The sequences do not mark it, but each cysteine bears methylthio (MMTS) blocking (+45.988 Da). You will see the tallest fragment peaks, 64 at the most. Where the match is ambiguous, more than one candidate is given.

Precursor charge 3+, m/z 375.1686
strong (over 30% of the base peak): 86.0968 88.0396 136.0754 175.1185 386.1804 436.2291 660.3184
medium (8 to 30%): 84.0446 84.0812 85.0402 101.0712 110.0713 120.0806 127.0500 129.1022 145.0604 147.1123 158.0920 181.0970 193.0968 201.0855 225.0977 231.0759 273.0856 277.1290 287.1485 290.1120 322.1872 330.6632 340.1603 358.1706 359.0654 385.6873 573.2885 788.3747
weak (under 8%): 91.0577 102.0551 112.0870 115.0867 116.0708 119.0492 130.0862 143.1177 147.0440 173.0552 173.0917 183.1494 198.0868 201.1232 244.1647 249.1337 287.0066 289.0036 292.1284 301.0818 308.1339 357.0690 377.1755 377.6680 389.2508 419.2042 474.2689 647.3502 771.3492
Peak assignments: 175.1185 = y1; 322.1872 = y2; 436.2291 = y3; 573.2885 = y4; 287.1485 = y4++; 660.3184 = y5; 330.6632 = y5++; 788.3747 = y6; 173.0552 = b2; 158.0920 = y1-NH3; 419.2042 = y3-NH3; 771.3492 = y6-NH3; 385.6873 = y6-H2O++; 386.1804 = y6-NH3++; 88.0396 = a1; 145.0604 = a2; 225.0977 = int(SH); 292.1284 = int(YQ); 84.0446 = immonium Q-NH3; 101.0712 = immonium Q; 110.0713 = immonium H; 112.0870 = immonium R-NH3; 120.0806 = immonium F; 136.0754 = immonium Y
Candidates, best first:
1) DGYQSHNFR (confidence 99%)
Modified residues: none | Chemical formula: C48H66N16O16 | Share of listed intensity explained: 61% | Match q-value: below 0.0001 | Species: Saccharomyces cerevisiae | Observed mass: 1122.484 Da | Residues whose order the peaks leave open: D1-G2

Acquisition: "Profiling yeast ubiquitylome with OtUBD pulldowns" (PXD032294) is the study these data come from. Organism of origin: Saccharomyces cerevisiae. Proteins were digested with trypsin. Tandem mass spectra were obtained on Q Exactive.